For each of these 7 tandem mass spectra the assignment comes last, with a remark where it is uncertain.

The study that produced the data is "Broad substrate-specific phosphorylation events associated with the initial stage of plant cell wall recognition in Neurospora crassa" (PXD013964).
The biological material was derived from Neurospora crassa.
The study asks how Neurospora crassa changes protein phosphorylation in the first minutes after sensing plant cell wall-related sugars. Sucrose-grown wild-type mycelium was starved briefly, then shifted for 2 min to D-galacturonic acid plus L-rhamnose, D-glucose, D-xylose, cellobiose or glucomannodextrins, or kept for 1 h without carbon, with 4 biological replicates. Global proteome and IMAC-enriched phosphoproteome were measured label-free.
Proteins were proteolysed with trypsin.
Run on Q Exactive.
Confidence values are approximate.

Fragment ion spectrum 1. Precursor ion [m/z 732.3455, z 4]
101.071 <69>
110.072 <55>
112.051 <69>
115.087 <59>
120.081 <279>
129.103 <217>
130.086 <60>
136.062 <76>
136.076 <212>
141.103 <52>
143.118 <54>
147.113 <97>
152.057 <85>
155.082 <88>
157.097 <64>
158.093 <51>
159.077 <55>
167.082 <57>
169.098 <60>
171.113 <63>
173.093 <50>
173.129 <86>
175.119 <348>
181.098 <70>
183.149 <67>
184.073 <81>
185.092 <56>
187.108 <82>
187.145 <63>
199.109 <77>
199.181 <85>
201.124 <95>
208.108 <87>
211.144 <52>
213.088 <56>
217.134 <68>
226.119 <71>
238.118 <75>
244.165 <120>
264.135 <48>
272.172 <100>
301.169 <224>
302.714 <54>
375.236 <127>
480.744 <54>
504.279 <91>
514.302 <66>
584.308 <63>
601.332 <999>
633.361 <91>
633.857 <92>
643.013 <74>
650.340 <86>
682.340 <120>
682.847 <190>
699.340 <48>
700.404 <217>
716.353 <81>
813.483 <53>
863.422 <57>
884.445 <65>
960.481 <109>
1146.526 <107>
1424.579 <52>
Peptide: GSGTQFDRDVT[Phospho]PTPGTGGGASSLVPESIR
Confidence: about even
Competing matches: GS[Phospho]GTQFDRDVTPTPGTGGGASSLVPESIR - less likely; GSGT[Phospho]QFDRDVTPTPGTGGGASSLVPESIR - less likely; GSGTQFDRDVTPT[Phospho]PGTGGGASSLVPESIR - less likely
The doubt is over which residue is modified.
Ions assigned for the leading candidate:
101.071 <69> (imm(Q))
110.072 <55> (none)
112.051 <69> (none)
115.087 <59> (none)
120.081 <279> (imm(F))
129.103 <217> (none)
130.086 <60> (none)
136.062 <76> (none)
136.076 <212> (none)
141.103 <52> (none)
143.118 <54> (none)
147.113 <97> (none)
152.057 <85> (none)
155.082 <88> (none)
157.097 <64> (none)
158.093 <51> (y1-NH3)
159.077 <55> (none)
167.082 <57> (none)
169.098 <60> (none)
171.113 <63> (none)
173.093 <50> (none)
173.129 <86> (none)
175.119 <348> (y1)
181.098 <70> (none)
183.149 <67> (none)
184.073 <81> (b3-H2O)
185.092 <56> (none)
187.108 <82> (none)
187.145 <63> (none)
199.109 <77> (none)
199.181 <85> (none)
201.124 <95> (none)
208.108 <87> (none)
211.144 <52> (none)
213.088 <56> (none)
217.134 <68> (none)
226.119 <71> (none)
238.118 <75> (none)
244.165 <120> (none)
264.135 <48> (none)
272.172 <100> (none)
301.169 <224> (y5^2+)
302.714 <54> (none)
375.236 <127> (y3)
480.744 <54> (none)
504.279 <91> (y4)
514.302 <66> (none)
584.308 <63> (y5-NH3)
601.332 <999> (y5)
633.361 <91> (none)
633.857 <92> (none)
643.013 <74> (none)
650.340 <86> (none)
682.340 <120> (none)
682.847 <190> (none)
699.340 <48> (none)
700.404 <217> (y6)
716.353 <81> (none)
813.483 <53> (y7)
863.422 <57> (none)
884.445 <65> (none)
960.481 <109> (none)
1146.526 <107> (b11-H3PO4)
1424.579 <52> (b13-H2O)

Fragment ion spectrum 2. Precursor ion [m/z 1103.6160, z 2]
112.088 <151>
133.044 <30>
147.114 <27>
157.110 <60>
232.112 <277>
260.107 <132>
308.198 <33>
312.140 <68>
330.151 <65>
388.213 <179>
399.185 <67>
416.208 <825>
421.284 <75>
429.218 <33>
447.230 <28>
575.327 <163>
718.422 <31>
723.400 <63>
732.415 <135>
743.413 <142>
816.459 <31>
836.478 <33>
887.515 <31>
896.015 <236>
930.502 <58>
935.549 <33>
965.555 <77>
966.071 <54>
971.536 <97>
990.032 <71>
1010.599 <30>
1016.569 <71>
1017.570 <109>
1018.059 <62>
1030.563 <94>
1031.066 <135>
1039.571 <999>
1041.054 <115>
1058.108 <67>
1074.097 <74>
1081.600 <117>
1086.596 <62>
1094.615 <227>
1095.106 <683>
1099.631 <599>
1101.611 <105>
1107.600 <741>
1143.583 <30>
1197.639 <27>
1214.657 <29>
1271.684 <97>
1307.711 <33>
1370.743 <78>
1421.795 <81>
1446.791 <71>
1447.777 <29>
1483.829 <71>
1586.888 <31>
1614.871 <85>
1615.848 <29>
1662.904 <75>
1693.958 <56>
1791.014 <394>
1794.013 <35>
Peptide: C[Carbamidomethyl]VRPPIIVGDISRPAPMTVK
Confidence: almost certain
Molecular formula: C97H168N28O26S2 | Calculated monoisotopic mass: 2205.2126 Da | Share of listed intensity explained: 72% | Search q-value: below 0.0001 | Order not shown by the fragments: C1-V2, P5-I6, I11-S12, P14-A15, P16-M17, T18-V19
Ions assigned:
112.088 <151> (imm(R-NH3))
133.044 <30> (a1)
147.114 <27> (y1)
157.110 <60> (none)
232.112 <277> (a2)
260.107 <132> (b2)
308.198 <33> (int(PPI))
312.140 <68> (int(PMT-H2O))
330.151 <65> (int(PMT))
388.213 <179> (a3)
399.185 <67> (b3-NH3)
416.208 <825> (b3)
421.284 <75> (int(PPII))
429.218 <33> (int(PMTV))
447.230 <28> (none)
575.327 <163> (y5)
718.422 <31> (none)
723.400 <63> (b6)
732.415 <135> (b13^2+)
743.413 <142> (y7)
816.459 <31> (b15^2+)
836.478 <33> (b7)
887.515 <31> (y17-NH3^2+)
896.015 <236> (y17^2+)
930.502 <58> (b17^2+)
935.549 <33> (b8)
965.555 <77> (y18-NH3^2+)
966.071 <54> (none)
971.536 <97> (none)
990.032 <71> (none)
1010.599 <30> (none)
1016.569 <71> (none)
1017.570 <109> (none)
1018.059 <62> (none)
1030.563 <94> (b19^2+)
1031.066 <135> (b19^2+ 13C)
1039.571 <999> (none)
1041.054 <115> (none)
1058.108 <67> (none)
1074.097 <74> (none)
1081.600 <117> (none)
1086.596 <62> (none)
1094.615 <227> (precursor-H2O^2+)
1095.106 <683> (precursor-NH3^2+)
1099.631 <599> (y10)
1101.611 <105> (none)
1107.600 <741> (b10)
1143.583 <30> (none)
1197.639 <27> (y11-NH3)
1214.657 <29> (y11)
1271.684 <97> (y12)
1307.711 <33> (b12)
1370.743 <78> (y13)
1421.795 <81> (none)
1446.791 <71> (b13-NH3)
1447.777 <29> (none)
1483.829 <71> (y14)
1586.888 <31> (none)
1614.871 <85> (b15-NH3)
1615.848 <29> (none)
1662.904 <75> (none)
1693.958 <56> (y16)
1791.014 <394> (y17)
1794.013 <35> (none)

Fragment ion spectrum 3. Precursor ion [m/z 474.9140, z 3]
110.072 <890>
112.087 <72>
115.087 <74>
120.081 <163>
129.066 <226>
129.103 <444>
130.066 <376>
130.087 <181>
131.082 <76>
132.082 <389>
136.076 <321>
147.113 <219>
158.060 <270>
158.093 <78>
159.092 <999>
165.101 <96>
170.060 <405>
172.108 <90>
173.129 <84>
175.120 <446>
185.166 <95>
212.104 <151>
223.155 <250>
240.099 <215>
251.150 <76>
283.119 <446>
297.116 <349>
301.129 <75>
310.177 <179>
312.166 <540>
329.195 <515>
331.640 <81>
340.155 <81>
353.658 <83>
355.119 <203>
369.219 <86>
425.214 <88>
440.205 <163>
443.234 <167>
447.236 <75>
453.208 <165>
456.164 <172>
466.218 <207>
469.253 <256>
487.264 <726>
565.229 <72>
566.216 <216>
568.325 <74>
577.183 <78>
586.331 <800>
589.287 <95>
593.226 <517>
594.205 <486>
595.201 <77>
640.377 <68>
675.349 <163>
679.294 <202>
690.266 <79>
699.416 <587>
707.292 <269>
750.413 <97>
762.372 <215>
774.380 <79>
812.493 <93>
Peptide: QQGC[Carbamidomethyl]HILVGTPGR
Confidence: almost certain
Molecular formula: C59H99N21O18S | Calculated monoisotopic mass: 1421.7198 Da | Share of listed intensity explained: 50% | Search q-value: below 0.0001 | Order not shown by the fragments: Q1-H5, G9-T10, P11-G12
Ions assigned:
110.072 <890> (imm(H))
112.087 <72> (imm(R-NH3))
115.087 <74> (none)
120.081 <163> (none)
129.066 <226> (none)
129.103 <444> (none)
130.066 <376> (none)
130.087 <181> (none)
131.082 <76> (none)
132.082 <389> (none)
136.076 <321> (none)
147.113 <219> (none)
158.060 <270> (none)
158.093 <78> (y1-NH3)
159.092 <999> (none)
165.101 <96> (y3^2+)
170.060 <405> (none)
172.108 <90> (none)
173.129 <84> (none)
175.120 <446> (y1)
185.166 <95> (none)
212.104 <151> (none)
223.155 <250> (int(HI-CO))
240.099 <215> (b2-NH3)
251.150 <76> (int(HI))
283.119 <446> (none)
297.116 <349> (b3-NH3)
301.129 <75> (none)
310.177 <179> (none)
312.166 <540> (y3-NH3)
329.195 <515> (y3)
331.640 <81> (none)
340.155 <81> (none)
353.658 <83> (b6-H2O^2+)
355.119 <203> (int(GC[Carbamidomethyl]H))
369.219 <86> (none)
425.214 <88> (none)
440.205 <163> (none)
443.234 <167> (none)
447.236 <75> (none)
453.208 <165> (none)
456.164 <172> (b4-H2O)
466.218 <207> (none)
469.253 <256> (y5-H2O)
487.264 <726> (y5)
565.229 <72> (none)
566.216 <216> (none)
568.325 <74> (y6-H2O)
577.183 <78> (none)
586.331 <800> (y6)
589.287 <95> (none)
593.226 <517> (b5-H2O)
594.205 <486> (b5-NH3)
595.201 <77> (none)
640.377 <68> (none)
675.349 <163> (none)
679.294 <202> (none)
690.266 <79> (none)
699.416 <587> (y7)
707.292 <269> (b6-NH3)
750.413 <97> (none)
762.372 <215> (none)
774.380 <79> (none)
812.493 <93> (y8)

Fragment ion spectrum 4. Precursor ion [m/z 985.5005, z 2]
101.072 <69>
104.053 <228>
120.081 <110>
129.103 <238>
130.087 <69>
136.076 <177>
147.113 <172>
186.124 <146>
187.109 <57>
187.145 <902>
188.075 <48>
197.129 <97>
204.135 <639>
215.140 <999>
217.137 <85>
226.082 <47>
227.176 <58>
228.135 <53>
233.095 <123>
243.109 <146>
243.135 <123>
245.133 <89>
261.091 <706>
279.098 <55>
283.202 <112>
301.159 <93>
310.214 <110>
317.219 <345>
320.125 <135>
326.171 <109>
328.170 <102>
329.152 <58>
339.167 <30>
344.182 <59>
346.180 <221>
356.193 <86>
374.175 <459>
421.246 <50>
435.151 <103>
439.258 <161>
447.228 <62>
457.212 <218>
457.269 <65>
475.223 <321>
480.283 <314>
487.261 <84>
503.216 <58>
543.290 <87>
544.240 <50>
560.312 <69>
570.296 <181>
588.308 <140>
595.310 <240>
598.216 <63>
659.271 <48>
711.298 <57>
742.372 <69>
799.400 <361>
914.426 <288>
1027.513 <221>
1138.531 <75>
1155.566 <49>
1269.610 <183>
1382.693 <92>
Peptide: TLMELLNQLDGFDYLGK
Confidence: almost certain
Molecular formula: C89H140N20O28S | Calculated monoisotopic mass: 1968.9867 Da | Share of listed intensity explained: 88% | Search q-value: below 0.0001 | Order not shown by the fragments: T1-L2
Ions assigned:
101.072 <69> (imm(Q))
104.053 <228> (imm(M))
120.081 <110> (imm(F))
129.103 <238> (y1-H2O)
130.087 <69> (y1-NH3)
136.076 <177> (imm(Y))
147.113 <172> (y1)
186.124 <146> (y2-H2O)
187.109 <57> (y2-NH3)
187.145 <902> (a2)
188.075 <48> (none)
197.129 <97> (b2-H2O)
204.135 <639> (y2)
215.140 <999> (b2)
217.137 <85> (int(LM-CO))
226.082 <47> (none)
227.176 <58> (int(LL))
228.135 <53> (int(LN))
233.095 <123> (int(ME-CO))
243.109 <146> (int(NQ))
243.135 <123> (int(EL))
245.133 <89> (int(LM))
261.091 <706> (int(ME))
279.098 <55> (int(DY))
283.202 <112> (none)
301.159 <93> (none)
310.214 <110> (none)
317.219 <345> (y3)
320.125 <135> (int(DGF))
326.171 <109> (none)
328.170 <102> (b3-H2O)
329.152 <58> (none)
339.167 <30> (none)
344.182 <59> (none)
346.180 <221> (b3)
356.193 <86> (int(LNQ))
374.175 <459> (int(LME))
421.246 <50> (none)
435.151 <103> (int(DGFD))
439.258 <161> (none)
447.228 <62> (a4)
457.212 <218> (b4-H2O)
457.269 <65> (none)
475.223 <321> (b4)
480.283 <314> (y4)
487.261 <84> (int(LMEL))
503.216 <58> (none)
543.290 <87> (none)
544.240 <50> (none)
560.312 <69> (a5)
570.296 <181> (b5-H2O)
588.308 <140> (b5)
595.310 <240> (y5)
598.216 <63> (none)
659.271 <48> (none)
711.298 <57> (none)
742.372 <69> (y6)
799.400 <361> (y7)
914.426 <288> (y8)
1027.513 <221> (y9)
1138.531 <75> (none)
1155.566 <49> (y10)
1269.610 <183> (y11)
1382.693 <92> (y12)

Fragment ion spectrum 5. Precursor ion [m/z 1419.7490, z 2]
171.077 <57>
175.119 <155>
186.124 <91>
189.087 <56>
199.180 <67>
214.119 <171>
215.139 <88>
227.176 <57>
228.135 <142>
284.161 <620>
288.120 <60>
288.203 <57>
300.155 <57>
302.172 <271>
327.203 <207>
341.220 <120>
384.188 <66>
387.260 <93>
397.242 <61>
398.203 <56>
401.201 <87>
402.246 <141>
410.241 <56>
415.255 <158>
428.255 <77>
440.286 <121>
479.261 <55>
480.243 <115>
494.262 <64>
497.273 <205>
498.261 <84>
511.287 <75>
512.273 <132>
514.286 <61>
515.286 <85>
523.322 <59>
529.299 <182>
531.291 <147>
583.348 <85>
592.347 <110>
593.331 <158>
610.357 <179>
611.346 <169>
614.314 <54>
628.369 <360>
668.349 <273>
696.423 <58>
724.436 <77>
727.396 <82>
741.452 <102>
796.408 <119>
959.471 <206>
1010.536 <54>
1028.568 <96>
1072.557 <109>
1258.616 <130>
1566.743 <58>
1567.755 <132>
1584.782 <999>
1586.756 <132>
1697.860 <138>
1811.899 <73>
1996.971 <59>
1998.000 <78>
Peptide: STLINVLTGELIPTQGEIYQHENIR
Confidence: almost certain
Molecular formula: C125H204N34O41 | Calculated monoisotopic mass: 2837.4923 Da | Share of listed intensity explained: 77% | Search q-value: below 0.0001 | Order not shown by the fragments: S1-T2, T8-E10, P13-Q15, G16-E17
Ions assigned:
171.077 <57> (b2-H2O)
175.119 <155> (y1)
186.124 <91> (int(NV-CO))
189.087 <56> (b2)
199.180 <67> (int(LI-CO))
214.119 <171> (int(NV))
215.139 <88> (int(TL))
227.176 <57> (int(LI))
228.135 <142> (int(IN))
284.161 <620> (b3-H2O)
288.120 <60> (int(TGE))
288.203 <57> (y2)
300.155 <57> (int(GEL))
302.172 <271> (b3)
327.203 <207> (int(INV))
341.220 <120> (int(LIN))
384.188 <66> (int(PTQG))
387.260 <93> (a4)
397.242 <61> (b4-H2O)
398.203 <56> (none)
401.201 <87> (int(LTGE))
402.246 <141> (y3)
410.241 <56> (none)
415.255 <158> (b4)
428.255 <77> (none)
440.286 <121> (int(LINV))
479.261 <55> (none)
480.243 <115> (none)
494.262 <64> (none)
497.273 <205> (none)
498.261 <84> (none)
511.287 <75> (b5-H2O)
512.273 <132> (b5-NH3)
514.286 <61> (none)
515.286 <85> (none)
523.322 <59> (none)
529.299 <182> (b5)
531.291 <147> (y4)
583.348 <85> (none)
592.347 <110> (none)
593.331 <158> (none)
610.357 <179> (b6-H2O)
611.346 <169> (b6-NH3)
614.314 <54> (none)
628.369 <360> (b6)
668.349 <273> (y5)
696.423 <58> (none)
724.436 <77> (none)
727.396 <82> (none)
741.452 <102> (b7)
796.408 <119> (y6)
959.471 <206> (y7)
1010.536 <54> (none)
1028.568 <96> (b10)
1072.557 <109> (y8)
1258.616 <130> (y10)
1566.743 <58> (none)
1567.755 <132> (y13-NH3)
1584.782 <999> (y13)
1586.756 <132> (none)
1697.860 <138> (y14)
1811.899 <73> (none)
1996.971 <59> (none)
1998.000 <78> (none)

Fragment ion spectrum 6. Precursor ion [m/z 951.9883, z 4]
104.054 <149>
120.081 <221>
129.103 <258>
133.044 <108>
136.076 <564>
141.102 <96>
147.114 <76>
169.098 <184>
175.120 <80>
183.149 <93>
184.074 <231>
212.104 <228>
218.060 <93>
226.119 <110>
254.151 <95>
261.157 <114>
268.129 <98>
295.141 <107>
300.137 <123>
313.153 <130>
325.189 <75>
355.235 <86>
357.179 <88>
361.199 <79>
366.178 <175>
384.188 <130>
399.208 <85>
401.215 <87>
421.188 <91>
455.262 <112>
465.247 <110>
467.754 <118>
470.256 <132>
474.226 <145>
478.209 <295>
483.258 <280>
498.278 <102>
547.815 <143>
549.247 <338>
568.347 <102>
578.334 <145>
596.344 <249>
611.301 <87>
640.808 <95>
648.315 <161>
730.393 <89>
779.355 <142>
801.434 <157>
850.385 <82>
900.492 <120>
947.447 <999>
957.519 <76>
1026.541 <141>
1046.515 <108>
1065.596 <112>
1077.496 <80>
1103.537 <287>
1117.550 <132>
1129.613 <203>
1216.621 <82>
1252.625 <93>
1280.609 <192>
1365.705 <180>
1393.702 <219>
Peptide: FSRPIEAVGC[Carbamidomethyl]YIPGGTAVLPSTALMLGVPAMVAGC[Carbamidomethyl]NK
Confidence: almost certain
Molecular formula: C168H274N44O48S4 | Calculated monoisotopic mass: 3803.9235 Da | Share of listed intensity explained: 73% | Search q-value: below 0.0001 | Order not shown by the fragments: F1-E6, P13-M25
Ions assigned:
104.054 <149> (imm(M))
120.081 <221> (imm(F))
129.103 <258> (y1-H2O)
133.044 <108> (imm(C(cam)))
136.076 <564> (imm(Y))
141.102 <96> (int(PA-CO))
147.114 <76> (y1)
169.098 <184> (int(PA))
175.120 <80> (none)
183.149 <93> (none)
184.074 <231> (none)
212.104 <228> (int(PGG))
218.060 <93> (int(GC[Carbamidomethyl]))
226.119 <110> (none)
254.151 <95> (int(GVP))
261.157 <114> (y2)
268.129 <98> (none)
295.141 <107> (none)
300.137 <123> (int(PAM))
313.153 <130> (int(PGGT))
325.189 <75> (int(IPGG))
355.235 <86> (none)
357.179 <88> (int(EAVG))
361.199 <79> (none)
366.178 <175> (none)
384.188 <130> (int(PGGTA))
399.208 <85> (int(VPAM))
401.215 <87> (b7^2+)
421.188 <91> (y3)
455.262 <112> (none)
465.247 <110> (none)
467.754 <118> (none)
470.256 <132> (b4-H2O)
474.226 <145> (y9^2+)
478.209 <295> (y4)
483.258 <280> (int(PGGTAV))
498.278 <102> (none)
547.815 <143> (none)
549.247 <338> (y5)
568.347 <102> (none)
578.334 <145> (none)
596.344 <249> (none)
611.301 <87> (none)
640.808 <95> (b11^2+)
648.315 <161> (y6)
730.393 <89> (b6)
779.355 <142> (y7)
801.434 <157> (b7)
850.385 <82> (y8)
900.492 <120> (b8)
947.447 <999> (y9)
957.519 <76> (b9)
1026.541 <141> (none)
1046.515 <108> (y10)
1065.596 <112> (none)
1077.496 <80> (none)
1103.537 <287> (y11)
1117.550 <132> (b10)
1129.613 <203> (none)
1216.621 <82> (y12)
1252.625 <93> (a11)
1280.609 <192> (b11)
1365.705 <180> (a12)
1393.702 <219> (b12)

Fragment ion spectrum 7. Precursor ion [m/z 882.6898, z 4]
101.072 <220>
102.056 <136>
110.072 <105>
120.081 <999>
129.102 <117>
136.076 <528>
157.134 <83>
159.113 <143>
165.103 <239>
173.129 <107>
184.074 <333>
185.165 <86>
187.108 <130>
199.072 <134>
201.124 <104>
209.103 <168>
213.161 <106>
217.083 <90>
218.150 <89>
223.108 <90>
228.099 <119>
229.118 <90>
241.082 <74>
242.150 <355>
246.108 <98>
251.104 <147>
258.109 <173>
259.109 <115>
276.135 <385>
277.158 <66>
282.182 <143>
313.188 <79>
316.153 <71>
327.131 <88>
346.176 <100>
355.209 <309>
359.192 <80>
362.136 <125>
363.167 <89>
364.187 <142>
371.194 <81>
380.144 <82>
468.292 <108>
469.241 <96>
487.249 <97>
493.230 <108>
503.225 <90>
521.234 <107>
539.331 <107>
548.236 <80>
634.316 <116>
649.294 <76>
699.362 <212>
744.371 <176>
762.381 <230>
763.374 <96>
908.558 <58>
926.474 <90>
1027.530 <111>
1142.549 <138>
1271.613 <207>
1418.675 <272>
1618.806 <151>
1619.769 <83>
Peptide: FQSSAIGALQESVESYLVSLFEDTNLC[Carbamidomethyl]AIHAK
Confidence: almost certain
Molecular formula: C156H243N39O52S | Calculated monoisotopic mass: 3526.7290 Da | Share of listed intensity explained: 82% | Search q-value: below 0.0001 | Order not shown by the fragments: F1-Q2, S4-A5, G7-A8, L9-V18, S19-L20, N25-L26, A31-K32
Ions assigned:
101.072 <220> (imm(Q))
102.056 <136> (imm(E))
110.072 <105> (imm(H))
120.081 <999> (imm(F))
129.102 <117> (y1-H2O)
136.076 <528> (imm(Y))
157.134 <83> (none)
159.113 <143> (int(SV-CO))
165.103 <239> (none)
173.129 <107> (none)
184.074 <333> (none)
185.165 <86> (int(LV-CO))
187.108 <130> (int(SV))
199.072 <134> (int(ES-H2O))
201.124 <104> (y2-NH3)
209.103 <168> (int(HA))
213.161 <106> (int(LV))
217.083 <90> (int(ES))
218.150 <89> (y2)
223.108 <90> (int(SY-CO))
228.099 <119> (int(SSA-H2O))
229.118 <90> (int(VE))
241.082 <74> (none)
242.150 <355> (int(LQ))
246.108 <98> (int(SSA))
251.104 <147> (int(SY))
258.109 <173> (int(QE))
259.109 <115> (b2-NH3)
276.135 <385> (b2)
277.158 <66> (none)
282.182 <143> (none)
313.188 <79> (int(ALQ))
316.153 <71> (int(ESV))
327.131 <88> (none)
346.176 <100> (int(SYL-H2O))
355.209 <309> (y3)
359.192 <80> (int(SSAI))
362.136 <125> (int(ESY-H2O))
363.167 <89> (b3)
364.187 <142> (int(SYL))
371.194 <81> (int(LQE))
380.144 <82> (int(ESY))
468.292 <108> (y4)
469.241 <96> (none)
487.249 <97> (none)
493.230 <108> (int(ESYL))
503.225 <90> (b5-H2O)
521.234 <107> (b5)
539.331 <107> (y5)
548.236 <80> (none)
634.316 <116> (b6)
649.294 <76> (none)
699.362 <212> (y6)
744.371 <176> (b8-H2O)
762.381 <230> (b8)
763.374 <96> (none)
908.558 <58> (none)
926.474 <90> (y8)
1027.530 <111> (y9)
1142.549 <138> (y10)
1271.613 <207> (y11)
1418.675 <272> (y12)
1618.806 <151> (y14)
1619.769 <83> (none)